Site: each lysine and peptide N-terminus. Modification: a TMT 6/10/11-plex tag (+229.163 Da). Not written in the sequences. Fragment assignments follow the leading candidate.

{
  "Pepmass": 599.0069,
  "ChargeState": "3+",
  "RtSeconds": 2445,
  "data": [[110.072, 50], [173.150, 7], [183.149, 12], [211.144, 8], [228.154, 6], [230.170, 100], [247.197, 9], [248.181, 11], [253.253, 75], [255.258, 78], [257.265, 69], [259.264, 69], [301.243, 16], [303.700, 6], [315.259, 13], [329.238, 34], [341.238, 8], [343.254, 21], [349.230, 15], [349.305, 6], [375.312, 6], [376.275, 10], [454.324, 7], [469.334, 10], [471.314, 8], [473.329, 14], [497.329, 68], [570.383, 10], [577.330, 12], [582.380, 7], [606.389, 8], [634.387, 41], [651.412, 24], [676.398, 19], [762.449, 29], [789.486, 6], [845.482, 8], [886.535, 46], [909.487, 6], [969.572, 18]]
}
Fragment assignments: 577.330 -> y(5) | 676.398 -> y(6) +V | 789.486 -> y(7) +I | 886.535 -> y(8) +P | 329.238 -> b(1) +V | 497.329 -> b(3) +PA | 634.387 -> b(4) +H | 762.449 -> b(5) +Q | 909.487 -> b(6) +M[Oxidation] | 969.572 -> y(9)-CH4SO | 845.482 -> b(6)-CH4SO | 301.243 -> a(1) | 469.334 -> a(3) | 606.389 -> a(4) | 110.072 -> imm(H) | 230.170 -> whole tag
Rank 1: VPAHQM[Oxidation]PIVSTLTR 99%
Error: -2.0 ppm | Bonds covered: 8 of 13 | Measured neutral mass: 1793.999 Da | Order taken from the database: P2-A3, S10-R14

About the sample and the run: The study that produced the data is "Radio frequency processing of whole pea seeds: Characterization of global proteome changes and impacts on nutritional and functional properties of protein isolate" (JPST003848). The biological source of the sample is Lathyrus oleraceus subsp. oleraceus. Protein digestion was performed with trypsin. Source instrument: Q Exactive.